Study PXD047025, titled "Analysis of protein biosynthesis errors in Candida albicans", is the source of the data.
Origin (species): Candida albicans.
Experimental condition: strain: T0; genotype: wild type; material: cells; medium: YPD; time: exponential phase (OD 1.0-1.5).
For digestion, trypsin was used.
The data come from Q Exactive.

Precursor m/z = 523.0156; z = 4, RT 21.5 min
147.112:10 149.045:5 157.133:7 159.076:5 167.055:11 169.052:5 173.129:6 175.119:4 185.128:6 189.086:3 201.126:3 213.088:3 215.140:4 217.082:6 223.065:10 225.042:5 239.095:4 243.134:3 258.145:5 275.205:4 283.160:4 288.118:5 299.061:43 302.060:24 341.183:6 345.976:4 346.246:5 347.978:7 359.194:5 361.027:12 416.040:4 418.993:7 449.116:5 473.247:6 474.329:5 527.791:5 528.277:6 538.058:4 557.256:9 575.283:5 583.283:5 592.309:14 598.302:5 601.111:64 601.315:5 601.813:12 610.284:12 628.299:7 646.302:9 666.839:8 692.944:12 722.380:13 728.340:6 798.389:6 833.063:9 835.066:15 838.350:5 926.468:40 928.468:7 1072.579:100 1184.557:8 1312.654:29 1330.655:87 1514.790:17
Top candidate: SAVTSEALEEPSQREEAKK
Match probability: 99%
Formula: C86H145N25O35; Share of listed intensity explained: 48%; Backbone bonds with an ion: 11 of 18; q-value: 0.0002; Precursor neutral mass: 2088.033 Da
Marked peaks:
147.112  y1+
157.133  internal AL-CO
159.076  b2+
185.128  internal AL
189.086  internal TS
215.140  internal LE-CO
217.082  internal SE
243.134  internal LE
258.145  b3+
275.205  y2+
288.118  internal SEA
341.183  b4-H2O+
346.246  y3+
359.194  b4+
527.791  y9-H2O++
528.277  y9-NH3++
557.256  b6-H2O+
592.309  y10-H2O++
601.315  y10++
628.299  b7-H2O+
646.302  b7+
722.380  y12++
1072.579  y9+
1312.654  y11-H2O+
1330.655  y11+
1514.790  y13+